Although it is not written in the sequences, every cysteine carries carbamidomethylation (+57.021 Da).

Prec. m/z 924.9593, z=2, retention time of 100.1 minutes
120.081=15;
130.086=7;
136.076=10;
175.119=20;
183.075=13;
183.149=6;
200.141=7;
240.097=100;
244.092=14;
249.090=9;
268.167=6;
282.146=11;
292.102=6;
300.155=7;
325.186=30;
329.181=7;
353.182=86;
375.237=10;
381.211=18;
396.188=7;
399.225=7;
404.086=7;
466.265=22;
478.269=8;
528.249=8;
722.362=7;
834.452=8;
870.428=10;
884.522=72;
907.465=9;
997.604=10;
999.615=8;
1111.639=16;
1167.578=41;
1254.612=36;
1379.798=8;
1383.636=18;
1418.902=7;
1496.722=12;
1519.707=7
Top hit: [Formyl]-GPGLLESPSIFNFTADR (confidence 0.40); else none of these (confidence 0.60)
Precursor neutral mass: 1847.904 Da
Assignments:
120.081  imm F
175.119  y1+
183.075  b2+
240.097  b3+
268.167  internal-PGL
325.186  a4+
353.182  b4+
466.265  b5+
1167.578  y10+
1254.612  y11+

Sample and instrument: Sample origin: Homo sapiens. VCaP cells lysed in 5% SDS, trypsin digestion (S-trap), high-pH reverse phase fractionation into 6 fractions, 2 h nanoLC-MS/MS on Q Exactive Plus, label-free quantification with MaxQuant. Sample details: strain: VCaP; material: prostate cancer cell line. Proteins were subjected to digestion with trypsin. MS instrument: Q Exactive Plus | fragmentation: HCD.